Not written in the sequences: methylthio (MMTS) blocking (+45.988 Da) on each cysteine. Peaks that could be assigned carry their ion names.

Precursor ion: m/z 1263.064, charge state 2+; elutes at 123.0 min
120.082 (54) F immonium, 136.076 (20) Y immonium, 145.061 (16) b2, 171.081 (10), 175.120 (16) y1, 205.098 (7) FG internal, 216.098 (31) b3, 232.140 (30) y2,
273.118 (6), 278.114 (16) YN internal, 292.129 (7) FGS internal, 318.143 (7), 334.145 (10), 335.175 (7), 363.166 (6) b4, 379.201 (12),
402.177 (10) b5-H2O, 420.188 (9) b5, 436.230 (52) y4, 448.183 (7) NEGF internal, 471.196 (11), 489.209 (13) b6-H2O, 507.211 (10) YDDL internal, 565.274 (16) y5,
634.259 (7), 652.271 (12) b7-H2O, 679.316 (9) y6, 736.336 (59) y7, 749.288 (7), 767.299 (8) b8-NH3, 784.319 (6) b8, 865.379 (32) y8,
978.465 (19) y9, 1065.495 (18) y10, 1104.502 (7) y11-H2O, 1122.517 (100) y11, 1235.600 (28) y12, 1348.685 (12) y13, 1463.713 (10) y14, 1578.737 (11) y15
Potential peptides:
#1 SGAFGSYNYDDLIGSLEGNEGFGR (99%)
Formula: C110H157N29O40; Intensity explained: 90%; Backbone bonds with an ion: 19 of 23; Observed mass: 2524.113 Da; Order not shown by the fragments: S1-G2, S6-N8, G21-F22

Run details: The sample derives from Solanum tuberosum. Proteolysis was carried out with trypsin. Run on Q Exactive.